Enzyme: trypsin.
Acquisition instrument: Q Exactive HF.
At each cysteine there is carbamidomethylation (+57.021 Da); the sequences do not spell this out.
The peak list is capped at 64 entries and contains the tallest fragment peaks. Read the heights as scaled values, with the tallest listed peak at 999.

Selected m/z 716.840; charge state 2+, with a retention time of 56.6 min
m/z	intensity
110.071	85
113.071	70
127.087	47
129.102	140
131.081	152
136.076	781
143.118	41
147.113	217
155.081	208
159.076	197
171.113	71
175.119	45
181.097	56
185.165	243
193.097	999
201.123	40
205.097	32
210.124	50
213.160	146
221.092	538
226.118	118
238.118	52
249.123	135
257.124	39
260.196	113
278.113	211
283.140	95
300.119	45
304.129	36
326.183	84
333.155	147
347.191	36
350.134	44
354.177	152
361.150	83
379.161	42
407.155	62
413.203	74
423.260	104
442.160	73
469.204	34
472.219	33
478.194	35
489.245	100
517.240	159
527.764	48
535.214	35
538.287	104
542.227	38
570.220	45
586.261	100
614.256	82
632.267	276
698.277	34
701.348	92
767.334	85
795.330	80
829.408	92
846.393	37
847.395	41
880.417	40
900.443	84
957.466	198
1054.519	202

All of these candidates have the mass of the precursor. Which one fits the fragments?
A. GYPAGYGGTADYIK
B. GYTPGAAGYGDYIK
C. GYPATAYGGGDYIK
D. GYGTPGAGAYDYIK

Select D (GYGTPGAGAYDYIK). The b and y ion matches total 5 for A, 6 for B, 5 for C and 13 for D.

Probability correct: 99%
Peak assignments:
- 127.087: int PG-CO
- 129.102: y1-H2O
- 131.081: int GT-CO
- 136.076: immonium Y
- 147.113: y1
- 155.081: int PG
- 159.076: int GT
- 193.097: a2
- 221.092: b2
- 226.118: int PGA
- 257.124: int GAGA
- 260.196: y2
- 278.113: b3
- 283.140: int PGAG
- 350.134: int AYD
- 354.177: int PGAGA
- 361.150: b4-H2O
- 379.161: b4
- 407.155: int GAYD
- 423.260: y3
- 442.160: int YDY
- 517.240: int PGAGAY
- 527.764: y10²⁺
- 538.287: y4
- 586.261: b7-H2O
- 701.348: y5
- 829.408: y7
- 900.443: y8
- 957.466: y9
- 1054.519: y10